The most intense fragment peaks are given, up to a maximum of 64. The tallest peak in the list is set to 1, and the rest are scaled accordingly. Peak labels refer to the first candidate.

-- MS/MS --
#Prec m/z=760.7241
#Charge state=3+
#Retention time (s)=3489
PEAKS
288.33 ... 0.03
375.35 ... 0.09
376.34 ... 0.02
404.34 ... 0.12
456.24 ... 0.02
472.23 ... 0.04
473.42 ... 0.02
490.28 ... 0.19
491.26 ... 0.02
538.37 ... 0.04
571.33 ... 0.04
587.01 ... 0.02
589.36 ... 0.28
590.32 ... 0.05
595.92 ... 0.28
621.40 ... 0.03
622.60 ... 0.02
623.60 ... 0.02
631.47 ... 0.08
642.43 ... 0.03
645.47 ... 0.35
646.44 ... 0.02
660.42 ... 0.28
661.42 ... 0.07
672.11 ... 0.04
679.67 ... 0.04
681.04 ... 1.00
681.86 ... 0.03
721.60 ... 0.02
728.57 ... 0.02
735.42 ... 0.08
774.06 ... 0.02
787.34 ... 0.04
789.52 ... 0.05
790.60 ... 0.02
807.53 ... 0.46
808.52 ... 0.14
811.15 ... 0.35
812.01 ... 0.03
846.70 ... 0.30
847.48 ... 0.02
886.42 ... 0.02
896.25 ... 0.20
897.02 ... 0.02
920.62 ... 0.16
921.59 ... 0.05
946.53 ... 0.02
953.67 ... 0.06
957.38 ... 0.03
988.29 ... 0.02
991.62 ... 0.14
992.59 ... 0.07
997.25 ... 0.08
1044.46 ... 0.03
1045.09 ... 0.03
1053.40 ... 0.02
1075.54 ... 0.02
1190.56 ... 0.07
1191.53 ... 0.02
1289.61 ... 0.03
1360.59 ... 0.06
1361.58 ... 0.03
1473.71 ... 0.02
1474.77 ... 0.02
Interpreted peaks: 288.33: y2 | 375.35: y3 | 490.28: y4 | 589.36: y5 | 660.42: y6 | 807.53: y7 | 920.62: y8 | 991.62: y9 | 404.34: b1 | 621.40: b3 | 735.42: b4 | 946.53: b6 | 1075.54: b7 | 1190.56: b8 | 595.92: b8^2+ | 1289.61: b9 | 645.47: b9^2+ | 1360.59: b10 | 681.04: b10^2+ | 1473.71: b11 | 811.15: b12^2+ | 846.70: b13^2+ | 896.25: b14^2+ | 953.67: b15^2+ | 997.25: b16^2+ | 472.23: y4-H2O | 571.33: y5-H2O | 642.43: y6-H2O | 789.52: y7-H2O | 728.57: b11-H2O^2+ | 473.42: y4-H2O 13C | 491.26: y4 13C | 590.32: y5 13C | 661.42: y6 13C | 790.60: y7-H2O 13C | 808.52: y7 13C | 921.59: y8 13C | 992.59: y9 13C | 1191.53: b8 13C | 1361.58: b10 13C | 1474.77: b11 13C
Assignment: (itraq8)-VGC(cam)NPNEDVAIFAVDSLR 99%
Modifications: an iTRAQ 8-plex tag on the N-terminus and carbamidomethylation on C3
Elemental formula: C91[13C]7H158N27[15N]O32S
Monoisotopic mass: 2279.1523 Da
Mass error: -0.8 ppm
Explained intensity: 89%
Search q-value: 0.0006
Neutral mass: 2279.150 Da
Order not shown by the fragments: G2-C3, P5-N6, L17-R18

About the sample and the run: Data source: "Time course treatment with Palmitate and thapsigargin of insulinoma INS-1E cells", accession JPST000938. The material is from Rattus rattus. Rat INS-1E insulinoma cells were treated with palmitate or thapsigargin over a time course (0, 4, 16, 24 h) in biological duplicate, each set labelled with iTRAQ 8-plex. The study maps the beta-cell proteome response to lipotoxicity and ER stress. Sample conditions: material: INS-1E insulinoma cells; strain: INS-1E. Digestion of the proteins employed trypsin. The spectra come from LTQ Orbitrap Velos, and fragmentation was by CID. Fragment tolerance: 0.5 m/z.